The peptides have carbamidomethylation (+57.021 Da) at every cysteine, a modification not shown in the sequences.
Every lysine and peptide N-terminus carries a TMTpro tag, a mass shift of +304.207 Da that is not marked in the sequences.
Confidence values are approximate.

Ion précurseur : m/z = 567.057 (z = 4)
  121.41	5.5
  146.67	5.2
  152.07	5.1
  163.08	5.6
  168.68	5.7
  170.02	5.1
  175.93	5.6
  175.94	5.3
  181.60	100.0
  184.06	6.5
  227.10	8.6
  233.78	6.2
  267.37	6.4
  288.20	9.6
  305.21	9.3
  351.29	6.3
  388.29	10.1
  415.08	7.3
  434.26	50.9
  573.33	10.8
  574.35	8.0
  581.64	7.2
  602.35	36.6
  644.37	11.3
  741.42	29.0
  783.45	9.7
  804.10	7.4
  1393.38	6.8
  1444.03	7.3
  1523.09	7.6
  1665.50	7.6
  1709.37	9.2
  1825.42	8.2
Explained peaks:
mz,ion
288.20,y2
305.21,intact tag
434.26,b1
573.33,y5
574.35,a3
602.35,b3
644.37,y6
741.42,y7
783.45,y12-H3PO4^2
Peptide call: EPAPES(+79.97)PKPAGVEIR
How sure: probable, 90%
Modified residues: phosphorylation on S6
Share of listed intensity explained: 41%
Cleavages seen: 6 of 14
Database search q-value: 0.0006
From protein: Dihydropyrimidinase-like 3 (Dpysl3, E9PWE8)
Residues: 96-110
Protein's organism: Mus musculus
Precursor neutral mass: 2264.199 Da

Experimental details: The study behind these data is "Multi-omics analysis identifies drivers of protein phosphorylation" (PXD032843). The sample analysed here came from Mus musculus. Experimental condition: strain: Collaborative Cross strains (mixed in multiplex); material: heart; treatment: fasted 6 hours; extract: Fe-NTA phosphopeptide enrichment; multiplexed samples: male and female mice of 58 Collaborative Cross strains plus pooled reference. The proteins were cleaved with trypsin. Fragmentation method: HCD.